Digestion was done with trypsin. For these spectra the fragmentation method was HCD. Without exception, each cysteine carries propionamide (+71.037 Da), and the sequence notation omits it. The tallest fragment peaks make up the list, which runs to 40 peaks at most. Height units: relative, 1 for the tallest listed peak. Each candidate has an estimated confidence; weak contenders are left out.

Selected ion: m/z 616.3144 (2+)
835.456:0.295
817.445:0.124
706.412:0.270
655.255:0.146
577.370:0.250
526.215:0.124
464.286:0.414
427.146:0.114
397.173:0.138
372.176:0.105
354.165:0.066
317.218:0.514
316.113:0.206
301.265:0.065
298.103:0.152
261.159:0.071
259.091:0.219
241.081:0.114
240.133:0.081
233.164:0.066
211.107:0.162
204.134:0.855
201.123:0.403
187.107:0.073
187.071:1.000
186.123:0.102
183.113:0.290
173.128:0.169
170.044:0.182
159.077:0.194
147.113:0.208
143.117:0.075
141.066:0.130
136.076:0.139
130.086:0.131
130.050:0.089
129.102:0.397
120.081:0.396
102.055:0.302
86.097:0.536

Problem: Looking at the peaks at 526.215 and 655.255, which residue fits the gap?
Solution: Observed difference: 129.040. Matching residue: glutamate (E). Residue mass: 129.043.

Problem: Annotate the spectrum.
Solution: 187.07 [internal-GE]; 204.13 [y2]; 86.10 [imm. L/I]; 317.22 [y3]; 464.29 [y4]; 129.10 [y1-18]; 120.08 [imm. F]; 102.06 [imm. E]; 835.46 [y7]; 183.11 [a2]; 706.41 [y6]; 577.37 [y5]; 259.09 [internal-EE]; 147.11 [y1]; 316.11 [internal-GEE]; 159.08 [internal-GE-28]; 211.11 [b2]; 298.10 [internal-GEE-18]; 655.26 [b6]; 397.17 [b4]; 130.09 [y1-17]; 817.45 [y7-18]; 526.22 [b5]; 241.08 [internal-EE-18]; 372.18 [internal-EEL]; 186.12 [y2-18]; 240.13 [a3]; 187.11 [y2-17]; 261.16 [internal-LF]; 233.16 [internal-LF-28]; 354.17 [internal-EEL-18]

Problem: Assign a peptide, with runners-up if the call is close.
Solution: [Gln->pyro-Glu]-QVGEEELFLGK [0.99]

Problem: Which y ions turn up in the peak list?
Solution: y1, y2, y3, y4, y5, y6 and y7.

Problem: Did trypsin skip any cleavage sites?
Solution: Missed sites: 0.

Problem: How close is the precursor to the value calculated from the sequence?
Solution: +0.8 ppm, based on a calculated m/z of 616.3139.

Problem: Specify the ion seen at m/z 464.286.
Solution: mz=464.286; ion=y4; description=the last 4 residues (FLGK), charge 1+